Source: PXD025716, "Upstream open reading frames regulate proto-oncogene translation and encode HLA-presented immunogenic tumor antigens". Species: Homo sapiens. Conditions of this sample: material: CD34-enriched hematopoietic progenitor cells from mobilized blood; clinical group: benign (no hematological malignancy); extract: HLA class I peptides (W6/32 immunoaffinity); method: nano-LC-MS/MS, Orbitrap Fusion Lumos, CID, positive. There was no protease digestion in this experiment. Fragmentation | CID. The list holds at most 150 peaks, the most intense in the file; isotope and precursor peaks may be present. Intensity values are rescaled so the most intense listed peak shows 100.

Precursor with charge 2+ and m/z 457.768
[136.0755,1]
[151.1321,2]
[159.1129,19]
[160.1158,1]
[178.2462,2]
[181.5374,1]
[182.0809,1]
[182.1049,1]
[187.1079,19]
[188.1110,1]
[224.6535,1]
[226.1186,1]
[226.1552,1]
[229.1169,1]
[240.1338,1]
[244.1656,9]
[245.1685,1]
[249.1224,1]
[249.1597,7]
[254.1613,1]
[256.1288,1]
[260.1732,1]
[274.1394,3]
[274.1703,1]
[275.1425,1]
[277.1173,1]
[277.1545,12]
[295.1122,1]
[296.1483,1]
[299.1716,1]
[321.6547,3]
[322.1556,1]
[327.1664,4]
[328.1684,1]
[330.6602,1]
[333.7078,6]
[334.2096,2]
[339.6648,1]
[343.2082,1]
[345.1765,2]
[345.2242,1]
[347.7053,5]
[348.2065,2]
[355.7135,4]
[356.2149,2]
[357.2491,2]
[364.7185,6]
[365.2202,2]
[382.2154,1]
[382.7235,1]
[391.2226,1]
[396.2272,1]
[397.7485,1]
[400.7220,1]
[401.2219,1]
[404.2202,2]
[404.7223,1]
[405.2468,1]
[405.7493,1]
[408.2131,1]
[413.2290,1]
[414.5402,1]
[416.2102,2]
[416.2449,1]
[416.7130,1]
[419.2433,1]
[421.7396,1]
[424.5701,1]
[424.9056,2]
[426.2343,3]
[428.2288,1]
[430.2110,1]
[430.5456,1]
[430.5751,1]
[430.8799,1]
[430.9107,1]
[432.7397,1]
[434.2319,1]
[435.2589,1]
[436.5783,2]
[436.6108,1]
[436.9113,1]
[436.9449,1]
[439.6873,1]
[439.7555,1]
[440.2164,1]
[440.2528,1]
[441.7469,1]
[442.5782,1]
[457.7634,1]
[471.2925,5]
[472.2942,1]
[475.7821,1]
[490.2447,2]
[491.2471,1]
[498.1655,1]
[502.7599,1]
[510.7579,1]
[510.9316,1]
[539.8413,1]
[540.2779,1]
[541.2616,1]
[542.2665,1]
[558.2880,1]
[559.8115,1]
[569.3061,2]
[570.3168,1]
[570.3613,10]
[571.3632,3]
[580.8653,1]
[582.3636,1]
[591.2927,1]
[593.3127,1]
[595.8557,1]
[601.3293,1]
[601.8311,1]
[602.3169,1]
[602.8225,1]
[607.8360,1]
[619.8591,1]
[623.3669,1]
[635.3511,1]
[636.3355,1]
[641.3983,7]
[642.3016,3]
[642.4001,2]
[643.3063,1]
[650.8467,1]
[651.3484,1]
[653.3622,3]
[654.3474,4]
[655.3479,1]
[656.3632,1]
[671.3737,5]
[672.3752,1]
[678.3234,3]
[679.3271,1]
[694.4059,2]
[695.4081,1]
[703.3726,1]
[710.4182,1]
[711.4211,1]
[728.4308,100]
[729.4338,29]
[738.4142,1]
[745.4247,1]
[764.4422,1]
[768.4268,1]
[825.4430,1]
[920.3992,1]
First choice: SVSAVNLPK
Probability correct: 0.99
Modified residues: none
Monoisotopic mass: 913.5233 Da
Intensity explained: 69%
Cleavages seen: 7 of 8
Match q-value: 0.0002
Matched peaks: 244.1656 is y2; 357.2491 is y3; 471.2925 is y4; 570.3613 is y5; 641.3983 is y6; 728.4308 is y7; 364.7185 is y7++; 187.1079 is b2; 274.1394 is b3; 345.1765 is b4; 558.2880 is b6; 671.3737 is b7; 768.4268 is b8; 226.1552 is y2-H2O; 710.4182 is y7-H2O; 355.7135 is y7-H2O++; 405.2468 is y8-H2O++; 256.1288 is b3-H2O; 327.1664 is b4-H2O; 426.2343 is b5-H2O; 540.2779 is b6-H2O; 541.2616 is b6-NH3; 653.3622 is b7-H2O; 654.3474 is b7-NH3; 159.1129 is a2; 160.1158 is a2 M+1; 188.1110 is b2 M+1; 245.1685 is y2 M+1; 275.1425 is b3 M+1; 328.1684 is b4-H2O M+1; 356.2149 is y7-H2O++ M+1; 365.2202 is y7++ M+1; 405.7493 is y8-H2O++ M+1; 472.2942 is y4 M+1; 571.3632 is y5 M+1; 642.4001 is y6 M+1; 655.3479 is b7-NH3 M+1; 672.3752 is b7 M+1; 711.4211 is y7-H2O M+1; 729.4338 is y7 M+1